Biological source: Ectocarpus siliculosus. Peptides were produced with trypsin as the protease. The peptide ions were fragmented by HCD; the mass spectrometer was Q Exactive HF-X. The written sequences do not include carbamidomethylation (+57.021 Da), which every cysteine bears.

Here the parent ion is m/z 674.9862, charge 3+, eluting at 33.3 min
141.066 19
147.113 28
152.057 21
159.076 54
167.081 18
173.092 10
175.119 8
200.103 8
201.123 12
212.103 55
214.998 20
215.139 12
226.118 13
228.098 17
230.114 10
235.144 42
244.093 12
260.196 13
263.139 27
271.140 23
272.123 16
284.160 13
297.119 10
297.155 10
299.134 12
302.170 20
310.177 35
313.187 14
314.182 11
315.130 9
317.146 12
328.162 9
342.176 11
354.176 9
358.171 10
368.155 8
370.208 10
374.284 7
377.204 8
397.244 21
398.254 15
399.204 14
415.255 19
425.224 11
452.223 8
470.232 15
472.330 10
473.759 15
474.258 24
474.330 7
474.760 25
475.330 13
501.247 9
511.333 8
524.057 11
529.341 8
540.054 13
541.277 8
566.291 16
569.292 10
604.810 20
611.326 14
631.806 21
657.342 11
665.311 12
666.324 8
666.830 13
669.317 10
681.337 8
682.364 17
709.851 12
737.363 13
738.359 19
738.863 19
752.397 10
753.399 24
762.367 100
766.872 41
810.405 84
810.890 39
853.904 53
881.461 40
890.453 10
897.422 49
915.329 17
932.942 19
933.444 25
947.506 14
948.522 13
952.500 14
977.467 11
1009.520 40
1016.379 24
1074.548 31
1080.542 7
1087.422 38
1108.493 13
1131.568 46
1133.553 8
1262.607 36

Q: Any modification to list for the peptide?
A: No, none to report.

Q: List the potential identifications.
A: ASASSSGGGVMGPSKPPEEYK
Chance of being right: 0.99

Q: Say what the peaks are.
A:
141.066: b2-18
147.113: y1
159.076: b2
212.103: b3-18
230.114: b3
271.140: internal GGGV
299.134: b4-18
310.177: y2
313.187: internal PSK
317.146: b4
370.208: internal GPSK
566.291: y10^2
631.806: y11^2
665.311: y5
669.317: precursor-17^3
681.337: y12^2
709.851: y13^2
738.359: y14^2
738.863: y14^2+i
762.367: y6
766.872: y15^2
853.904: y17^2
890.453: y7
897.422: y18^2
932.942: y19^2
933.444: y19^2+i
1074.548: y9
1131.568: y10
1262.607: y11

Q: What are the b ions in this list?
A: b2, b3 and b4.